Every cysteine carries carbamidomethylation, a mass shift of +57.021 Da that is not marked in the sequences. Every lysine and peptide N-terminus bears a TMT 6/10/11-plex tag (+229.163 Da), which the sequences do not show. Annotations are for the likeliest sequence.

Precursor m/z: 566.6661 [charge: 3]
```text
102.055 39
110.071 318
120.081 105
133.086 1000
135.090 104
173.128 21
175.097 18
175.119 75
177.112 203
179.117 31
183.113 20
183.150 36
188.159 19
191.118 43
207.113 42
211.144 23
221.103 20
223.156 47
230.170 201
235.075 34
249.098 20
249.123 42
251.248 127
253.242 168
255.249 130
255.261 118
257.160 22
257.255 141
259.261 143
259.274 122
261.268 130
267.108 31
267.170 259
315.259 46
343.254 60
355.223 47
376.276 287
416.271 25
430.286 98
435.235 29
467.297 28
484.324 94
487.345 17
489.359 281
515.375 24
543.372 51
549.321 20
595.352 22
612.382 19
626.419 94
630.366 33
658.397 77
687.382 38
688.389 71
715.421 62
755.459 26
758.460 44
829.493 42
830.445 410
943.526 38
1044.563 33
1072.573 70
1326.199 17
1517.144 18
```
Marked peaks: 376.276 [y1]; 489.359 [y2]; 626.419 [y3]; 755.459 [y4]; 343.254 [b1]; 430.286 [b2]; 543.372 [b3]; 658.397 [b4]; 715.421 [b5]; 830.445 [b6]; 943.526 [b7]; 1072.573 [b8]; 315.259 [a1]; 515.375 [a3]; 102.055 [immonium E]; 110.071 [immonium H]; 230.170 [tag ion]
Sequence: LSIN[Deamidated]GDLEHIK, probability 99%
Chemical formula: C70[13C]8H130N16[15N]2O23; Monoisotopic mass: 1696.9765 Da; Backbone bonds with an ion: 10 of 10; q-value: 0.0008; Precursor neutral mass: 1696.976 Da; Order taken from the database: none

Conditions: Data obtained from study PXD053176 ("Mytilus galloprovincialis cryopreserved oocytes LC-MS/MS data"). The sample derives from Mytilus galloprovincialis. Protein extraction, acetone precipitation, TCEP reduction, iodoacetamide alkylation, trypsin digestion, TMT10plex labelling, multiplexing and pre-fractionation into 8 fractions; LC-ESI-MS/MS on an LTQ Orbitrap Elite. Recorded for this sample: material: oocytes; multiplexed conditions: seawater control, DMSO 1.5 M, ethylene glycol 1.5 M, each cryoprotectant with flash freezing or monitored slow freezing; fraction: 4. Digestion protease: trypsin. Data acquired on LTQ Orbitrap Elite.